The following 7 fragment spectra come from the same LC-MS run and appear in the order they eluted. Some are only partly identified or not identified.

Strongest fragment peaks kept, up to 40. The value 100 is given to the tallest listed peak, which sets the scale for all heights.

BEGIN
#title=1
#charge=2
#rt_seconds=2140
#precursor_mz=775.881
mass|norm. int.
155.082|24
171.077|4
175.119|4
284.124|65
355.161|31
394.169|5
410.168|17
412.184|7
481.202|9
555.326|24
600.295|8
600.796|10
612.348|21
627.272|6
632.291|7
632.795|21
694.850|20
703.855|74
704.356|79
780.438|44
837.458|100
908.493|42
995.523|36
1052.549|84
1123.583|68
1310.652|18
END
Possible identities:
1. GSPGEAGSAGPAGPP[Oxidation]GLR 0.70
Fragment ions: PG internal = 155.082, P[Oxidation]G internal = 171.077, y1 = 175.119, PGE internal = 284.124, PGEA internal = 355.161, b5-H2O = 410.168, PGEAG internal = 412.184, b6-H2O = 481.202, y5 = 555.326, y6 = 612.348, y16-H2O 2+ = 694.850, y16 2+ = 703.855, y16 2+ iso1 = 704.356, y8 = 780.438, y9 = 837.458, y10 = 908.493, y11 = 995.523, y12 = 1052.549, y13 = 1123.583

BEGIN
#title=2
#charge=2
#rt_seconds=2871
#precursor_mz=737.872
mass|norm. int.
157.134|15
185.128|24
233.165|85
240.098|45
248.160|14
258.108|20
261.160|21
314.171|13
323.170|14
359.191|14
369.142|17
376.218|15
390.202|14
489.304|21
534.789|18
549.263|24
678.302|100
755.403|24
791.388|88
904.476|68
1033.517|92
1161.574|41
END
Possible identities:
1. LAEQELIETSE[Carbamidomethyl]R 0.70
Fragment ions: a2 = 157.134, b2 = 185.128, EQ-H2O internal = 240.098, EQ internal = 258.108, b3 = 314.171, y4 = 549.263, y5 = 678.302, y6 = 791.388, y7 = 904.476, y8 = 1033.517, y9 = 1161.574

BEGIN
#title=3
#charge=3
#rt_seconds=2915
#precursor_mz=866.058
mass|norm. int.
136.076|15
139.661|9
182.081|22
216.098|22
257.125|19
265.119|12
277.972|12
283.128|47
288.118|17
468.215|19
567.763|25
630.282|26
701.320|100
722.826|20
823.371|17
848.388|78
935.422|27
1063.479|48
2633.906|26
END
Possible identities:
1. RQESEAFSQASATSYQQQASQTY 0.90
Fragment ions: immonium Y = 136.076, y1 = 182.081, SQ internal = 216.098, QQ internal = 257.125, y2-H2O = 265.119, y2 = 283.128, SEA internal = 288.118, b8 2+ = 468.215, b10 2+ = 567.763, b5 = 630.282, b6 = 701.320, b7 = 848.388, b8 = 935.422, b9 = 1063.479

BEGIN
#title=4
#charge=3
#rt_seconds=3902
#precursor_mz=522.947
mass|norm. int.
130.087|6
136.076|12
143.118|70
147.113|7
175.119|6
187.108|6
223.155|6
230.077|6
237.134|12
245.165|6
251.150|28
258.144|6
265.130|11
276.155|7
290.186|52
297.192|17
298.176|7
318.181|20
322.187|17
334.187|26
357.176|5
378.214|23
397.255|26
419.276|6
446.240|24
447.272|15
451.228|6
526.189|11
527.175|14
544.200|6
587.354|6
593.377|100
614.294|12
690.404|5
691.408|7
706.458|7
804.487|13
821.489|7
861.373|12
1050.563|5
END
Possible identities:
1. [Carbamidomethyl]-LFQADNDLPVHLK 0.75
Fragment ions: y1-NH3 = 130.087, a1 = 143.118, y1 = 147.113, HL-CO internal = 223.155, DN internal = 230.077, VH internal = 237.134, HL internal = 251.150, a2 = 290.186, y5 2+ = 297.192, b2 = 318.181, PVH internal = 334.187, y3 = 397.255, b3 = 446.240, LPVH internal = 447.272, y5 = 593.377, b5-H2O = 614.294, y6 = 706.458, y7 = 821.489, b7 = 861.373, y9 = 1050.563

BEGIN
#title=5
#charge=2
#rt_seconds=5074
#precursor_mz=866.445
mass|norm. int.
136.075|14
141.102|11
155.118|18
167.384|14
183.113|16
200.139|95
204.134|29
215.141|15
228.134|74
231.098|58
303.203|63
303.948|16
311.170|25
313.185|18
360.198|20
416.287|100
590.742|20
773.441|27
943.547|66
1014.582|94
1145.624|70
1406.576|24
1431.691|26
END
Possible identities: none found

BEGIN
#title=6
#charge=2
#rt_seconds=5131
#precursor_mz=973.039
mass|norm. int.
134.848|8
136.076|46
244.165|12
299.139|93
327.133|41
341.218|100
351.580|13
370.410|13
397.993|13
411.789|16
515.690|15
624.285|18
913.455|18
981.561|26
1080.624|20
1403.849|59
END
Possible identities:
1. YYSQPILVK[Formyl]EIIEPPK 0.30
Fragment ions: immonium Y = 136.076, y2 = 244.165, a2 = 299.139, b2 = 327.133, y3 = 341.218, y8 = 981.561, y9 = 1080.624, y12 = 1403.849

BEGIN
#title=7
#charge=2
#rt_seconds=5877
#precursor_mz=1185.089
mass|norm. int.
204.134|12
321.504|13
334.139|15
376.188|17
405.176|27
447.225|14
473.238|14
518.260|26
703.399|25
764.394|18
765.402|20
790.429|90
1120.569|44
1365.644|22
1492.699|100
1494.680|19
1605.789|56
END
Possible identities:
1. AAFDIFVLGAEDGC[Carbamidomethyl]ISTK[Formyl]ELGK 0.40
Fragment ions: y2 = 204.134, AFD internal = 334.139, FDI internal = 376.188, b4 = 405.176, AFDI internal = 447.225, b5 = 518.260, y6 = 703.399, b7 = 764.394, y7 = 790.429, y10 = 1120.569, y14 = 1492.699, y15 = 1605.789

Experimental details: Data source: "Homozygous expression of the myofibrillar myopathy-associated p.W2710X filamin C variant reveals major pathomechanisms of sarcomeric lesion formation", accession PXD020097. Organism of origin: Mus musculus. Experimental condition: material: soleus muscle fiber sarcoplasm, laser-microdissected; extract: tryptic digest. Proteins were proteolysed with trypsin. Instrument used: Q Exactive.